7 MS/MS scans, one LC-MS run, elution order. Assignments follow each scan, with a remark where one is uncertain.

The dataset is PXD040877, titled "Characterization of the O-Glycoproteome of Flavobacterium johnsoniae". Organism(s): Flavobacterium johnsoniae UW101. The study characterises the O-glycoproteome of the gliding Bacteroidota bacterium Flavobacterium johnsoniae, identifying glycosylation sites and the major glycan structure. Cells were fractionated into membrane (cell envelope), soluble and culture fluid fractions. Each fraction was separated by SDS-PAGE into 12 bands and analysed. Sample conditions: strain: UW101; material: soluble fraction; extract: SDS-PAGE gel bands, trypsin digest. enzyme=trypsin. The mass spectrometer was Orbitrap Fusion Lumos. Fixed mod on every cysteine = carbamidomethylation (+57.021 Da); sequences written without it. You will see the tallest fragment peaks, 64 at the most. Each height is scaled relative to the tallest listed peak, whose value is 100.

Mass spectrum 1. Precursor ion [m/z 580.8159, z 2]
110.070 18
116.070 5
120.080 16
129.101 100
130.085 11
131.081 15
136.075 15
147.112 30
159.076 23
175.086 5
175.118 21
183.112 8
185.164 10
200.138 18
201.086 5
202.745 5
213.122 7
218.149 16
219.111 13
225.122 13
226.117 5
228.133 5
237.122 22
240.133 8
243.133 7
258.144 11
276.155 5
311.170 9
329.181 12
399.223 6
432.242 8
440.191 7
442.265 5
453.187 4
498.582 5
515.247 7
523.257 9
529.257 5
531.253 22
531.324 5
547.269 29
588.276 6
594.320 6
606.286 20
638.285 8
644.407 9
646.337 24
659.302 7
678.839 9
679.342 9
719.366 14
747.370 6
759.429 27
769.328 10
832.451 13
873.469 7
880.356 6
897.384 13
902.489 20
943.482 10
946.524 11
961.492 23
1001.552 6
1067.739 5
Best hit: AKELLGW[Oxidation]EAK (confidence 0.70)
Observed mass: 1159.617 Da
Peak annotations: y1-H2O 129.101, y1-NH3 130.085, y1 147.112, b2-NH3 183.112, b2 200.138, y2 218.149, b3-H2O 311.170, b3 329.181, b4 442.265, y4-H2O 531.253, y5-H2O 588.276, y5 606.286, y6 719.366, y7 832.451, b8 943.482, y8 961.492

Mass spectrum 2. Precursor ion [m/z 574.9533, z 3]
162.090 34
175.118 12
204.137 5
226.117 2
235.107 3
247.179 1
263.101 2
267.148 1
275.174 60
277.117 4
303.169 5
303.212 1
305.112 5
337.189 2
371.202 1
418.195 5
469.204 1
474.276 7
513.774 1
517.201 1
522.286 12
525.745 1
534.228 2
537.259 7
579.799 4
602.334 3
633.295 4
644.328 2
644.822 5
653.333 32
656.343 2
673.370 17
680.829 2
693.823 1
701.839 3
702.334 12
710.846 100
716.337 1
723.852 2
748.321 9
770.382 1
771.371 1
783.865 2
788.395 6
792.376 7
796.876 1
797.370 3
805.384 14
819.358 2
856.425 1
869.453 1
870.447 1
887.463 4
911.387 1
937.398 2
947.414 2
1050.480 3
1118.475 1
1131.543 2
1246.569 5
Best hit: [Delta:H(2)C(2)]-LYDFDRVDAQGNKR (confidence 0.85)
Modifications: an acetaldehyde adduct on the N-terminus
Error: -6.1 ppm
Share of listed intensity explained: 74%
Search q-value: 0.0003
Protein match: Phosphohexomutase (Fjoh_0266, A5FNC2)
Taxon: Flavobacterium johnsoniae
Observed mass: 1721.838 Da
Peak annotations: y1 175.118, int DF-CO 235.107, int DF 263.101, a2 275.174, b2 303.169, y2 303.212, y6++ 337.189, int DRV 371.202, b3 418.195, y4 474.276, y9-NH3++ 513.774, y9++ 522.286, b8++ 525.745, int DFDR 534.228, y10++ 579.799, y5 602.334, y11-H2O++ 644.328, y11-NH3++ 644.822, y11++ 653.333, y6-NH3 656.343, y6 673.370, y12-H2O++ 701.839, y12-NH3++ 702.334, y12++ 710.846, y7-H2O 770.382, y7-NH3 771.371, y13-NH3++ 783.865, y7 788.395, y13++ 792.376, b6-NH3 819.358, y8-H2O 869.453, y8 887.463, b8 1050.480

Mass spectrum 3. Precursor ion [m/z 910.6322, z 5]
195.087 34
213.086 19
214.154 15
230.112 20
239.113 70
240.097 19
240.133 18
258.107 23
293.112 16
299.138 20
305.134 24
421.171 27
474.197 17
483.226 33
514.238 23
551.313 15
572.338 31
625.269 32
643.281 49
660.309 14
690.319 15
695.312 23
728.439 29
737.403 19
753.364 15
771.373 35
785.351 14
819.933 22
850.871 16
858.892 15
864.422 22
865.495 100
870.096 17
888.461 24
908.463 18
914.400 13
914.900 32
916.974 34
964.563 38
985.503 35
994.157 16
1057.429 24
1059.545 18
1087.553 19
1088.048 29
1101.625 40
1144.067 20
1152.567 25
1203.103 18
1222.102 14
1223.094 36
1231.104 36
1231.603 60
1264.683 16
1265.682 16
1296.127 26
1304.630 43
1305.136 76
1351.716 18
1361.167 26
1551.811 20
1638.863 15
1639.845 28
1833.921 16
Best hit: HTQFEKPN[Deamidated]GGFYYEQLFGTEGFHGHSSLSYHVHRPTQVK at M+1 (confidence 0.70); else HTQFEKPNGGFYYEQ[Deamidated]LFGTEGFHGHSSLSYHVHRPTQVK at M+1 (confidence 0.15)
Protein match: Homogentisate 1,2-dioxygenase (Fjoh_0728, A5FM05)
Taxon: Flavobacterium johnsoniae
Observed mass: 4548.125 Da (M+1 peak)
Peak annotations (best match): int HG 195.087, int PN[Deamidated] 213.086, int TQ 230.112, b2 239.113, int EQ-H2O 240.097, int EQ 258.107, int YE 293.112, int YEQ 421.171, int FYY 474.197, b8-H2O++ 483.226, b4 514.238, y9++ 551.313, y5 572.338, b5-H2O 625.269, b5 643.281, b12-H2O++ 695.312, y6 728.439, b6-H2O 753.364, b6 771.373, y14++ 819.933, y7 865.495, y23+++ 870.096, y15++ 888.461, y16-NH3++ 908.463, b15++ 914.400, b15++ M+1 914.900, y16++ 916.974, y8 964.563, y17++ 985.503, y19++ 1087.553, y19++ M+1 1088.048, y9 1101.625, y22-H2O++ 1222.102, y22++ 1231.104, y22++ M+1 1231.603, y10 1264.683, y10 M+1 1265.682, y23-NH3++ 1296.127, y23++ 1304.630, y23++ M+1 1305.136, y11 1351.716, y24++ 1361.167, y13 1551.811, y14 1638.863

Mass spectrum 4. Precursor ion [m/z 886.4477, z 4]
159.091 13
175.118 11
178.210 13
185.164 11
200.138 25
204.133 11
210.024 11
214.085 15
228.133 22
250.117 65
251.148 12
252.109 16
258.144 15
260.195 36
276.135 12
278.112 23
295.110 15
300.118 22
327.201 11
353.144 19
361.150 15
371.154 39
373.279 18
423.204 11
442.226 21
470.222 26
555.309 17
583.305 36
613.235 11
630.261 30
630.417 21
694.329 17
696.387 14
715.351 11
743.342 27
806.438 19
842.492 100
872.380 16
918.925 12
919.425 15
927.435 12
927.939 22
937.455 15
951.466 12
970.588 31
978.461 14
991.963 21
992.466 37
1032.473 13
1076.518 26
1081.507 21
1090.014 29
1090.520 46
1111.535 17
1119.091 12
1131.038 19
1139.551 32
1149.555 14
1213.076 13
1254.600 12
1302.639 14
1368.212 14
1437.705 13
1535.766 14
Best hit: NYTNHIEELKNERPDEPVVFM[Oxidation]KPDSAVLLK at M+1 (confidence 0.90)
Modifications: oxidation on M21
Share of listed intensity explained: 67%
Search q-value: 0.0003
Protein match: Fumarylacetoacetate (FAA) hydrolase (Fjoh_4986, A5F9Y5)
Taxon: Flavobacterium johnsoniae
Observed mass: 3541.762 Da (M+1 peak)
Peak annotations: a2 250.117, int HI 251.148, int NH 252.109, int SAV 258.144, y2 260.195, int M[Oxidation]K 276.135, b2 278.112, int FM[Oxidation] 295.110, int PDS 300.118, b3-H2O 361.150, int PDSA 371.154, y3 373.279, int FM[Oxidation]K 423.204, int PDSAV 470.222, int PDSAVL 583.305, b5-NH3 613.235, b5 630.261, y6 630.417, a6 715.351, b6 743.342, y8 842.492, b7 872.380, b15-NH3++ 918.925, b15-NH3++ M+1 919.425, b15++ 927.435, b15++ M+1 927.939, y9 970.588, b16++ 991.963, b16++ M+1 992.466, b18-NH3++ 1081.507, b18++ 1090.014, b18++ M+1 1090.520, b19-NH3++ 1131.038, b19++ 1139.551, b20++ 1213.076

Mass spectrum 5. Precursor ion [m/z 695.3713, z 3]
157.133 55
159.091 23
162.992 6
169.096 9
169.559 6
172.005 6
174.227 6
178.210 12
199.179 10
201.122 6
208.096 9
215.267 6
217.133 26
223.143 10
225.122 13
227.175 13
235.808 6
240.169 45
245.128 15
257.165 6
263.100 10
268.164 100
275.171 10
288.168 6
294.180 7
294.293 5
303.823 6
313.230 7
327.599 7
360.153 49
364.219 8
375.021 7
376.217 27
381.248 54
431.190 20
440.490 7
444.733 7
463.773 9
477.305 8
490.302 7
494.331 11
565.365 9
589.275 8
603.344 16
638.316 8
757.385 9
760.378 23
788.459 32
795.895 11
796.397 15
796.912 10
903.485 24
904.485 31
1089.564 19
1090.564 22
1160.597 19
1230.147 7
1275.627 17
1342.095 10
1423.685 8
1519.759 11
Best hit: [Delta:H(2)C(2)]-LQLLAPFDAWDGKNITGAK (confidence 0.85)
Modifications: an acetaldehyde adduct on the N-terminus
Error: -8.7 ppm
Share of listed intensity explained: 69%
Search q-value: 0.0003
Protein match: Aconitate hydratase A (Fjoh_1952, A5FII8)
Taxon: Flavobacterium johnsoniae
Observed mass: 2083.092 Da
Peak annotations: immonium W 159.091, int AP 169.096, int LL-CO 199.179, y2-NH3 201.122, int PF-CO 217.133, int LL 227.175, a2 240.169, int PF 245.128, int FD 263.100, b2 268.164, y3 275.171, int PFD 360.153, b3-NH3 364.219, y4 376.217, b3 381.248, int APFD 431.190, b4-NH3 477.305, b4 494.331, b5 565.365, y6 603.344, y12++ 638.316, y14++ 760.378, y8 788.459, y15++ 795.895, y15++ M+1 796.397, y9 903.485, y10 1089.564, y10 M+1 1090.564, y11 1160.597, y12 1275.627, y14 1519.759

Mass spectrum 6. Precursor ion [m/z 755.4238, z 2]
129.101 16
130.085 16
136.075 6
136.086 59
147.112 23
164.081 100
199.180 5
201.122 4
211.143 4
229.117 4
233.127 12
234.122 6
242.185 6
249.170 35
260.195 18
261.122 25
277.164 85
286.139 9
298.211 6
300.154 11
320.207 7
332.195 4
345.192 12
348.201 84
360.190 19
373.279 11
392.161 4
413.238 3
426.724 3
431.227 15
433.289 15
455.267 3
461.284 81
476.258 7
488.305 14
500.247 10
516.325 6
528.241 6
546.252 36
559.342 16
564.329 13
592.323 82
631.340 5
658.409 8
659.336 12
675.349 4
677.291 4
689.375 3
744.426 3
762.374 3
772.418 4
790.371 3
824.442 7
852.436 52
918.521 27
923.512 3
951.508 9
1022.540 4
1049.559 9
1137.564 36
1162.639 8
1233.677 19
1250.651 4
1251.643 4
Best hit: [Delta:H(2)C(2)]-HLALMPYVADLLK (confidence 0.85)
Modifications: an acetaldehyde adduct on the N-terminus
Error: -6.3 ppm
Share of listed intensity explained: 93%
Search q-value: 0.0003
Protein match: Small ribosomal subunit protein bS18 (rpsR, A5FE76)
Taxon: Flavobacterium johnsoniae
Observed mass: 1508.833 Da
Peak annotations: y1-H2O 129.101, y1-NH3 130.085, immonium Y 136.075, a1 136.086, y1 147.112, b1 164.081, int DL-CO 201.122, int DL 229.117, int PY-CO 233.127, y2-H2O 242.185, a2 249.170, y2 260.195, int PY 261.122, b2 277.164, int VAD 286.139, int LAL 298.211, int ADL 300.154, a3 320.207, b6++ 345.192, b3 348.201, int PYV 360.190, y3 373.279, int MPY 392.161, int ADLL 413.238, b7++ 426.724, int PYVA 431.227, a4 433.289, b4 461.284, b8++ 476.258, y4 488.305, int PYVAD 546.252, y5 559.342, a5 564.329, b5 592.323, y6 658.409, int PYVADL 659.336, b6 689.375, a7 824.442, b7 852.436, y8 918.521, a8 923.512, b8 951.508, b9 1022.540, y9 1049.559, b10 1137.564, y10 1162.639, y11 1233.677, b11 1250.651

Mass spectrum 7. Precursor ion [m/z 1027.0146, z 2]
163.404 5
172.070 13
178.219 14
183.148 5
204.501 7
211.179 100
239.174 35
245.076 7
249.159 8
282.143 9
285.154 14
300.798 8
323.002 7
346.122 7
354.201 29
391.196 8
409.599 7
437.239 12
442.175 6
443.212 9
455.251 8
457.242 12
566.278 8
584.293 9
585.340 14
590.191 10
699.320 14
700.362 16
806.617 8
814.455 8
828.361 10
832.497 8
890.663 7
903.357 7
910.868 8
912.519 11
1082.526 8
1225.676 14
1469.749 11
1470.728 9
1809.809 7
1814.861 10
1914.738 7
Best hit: [Delta:H(2)C(2)]-IVDTEDEVVDVLDKFYK (confidence 0.85)
Modifications: an acetaldehyde adduct on the N-terminus
Error: -7.6 ppm
Share of listed intensity explained: 64%
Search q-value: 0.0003
Protein match: Cytokinin riboside 5'-monophosphate phosphoribohydrolase (Fjoh_4510, A5FBB5)
Taxon: Flavobacterium johnsoniae
Observed mass: 2052.015 Da
Peak annotations: a2 211.179, b2 239.174, int ED 245.076, int DTE 346.122, b3 354.201, int DKF 391.196, b4-H2O 437.239, int DEVV 443.212, b4 455.251, y3 457.242, b5-H2O 566.278, b5 584.293, y4 585.340, b6 699.320, y5 700.362, b7 828.361, y7 912.519, y10 1225.676, y12 1469.749, y15 1814.861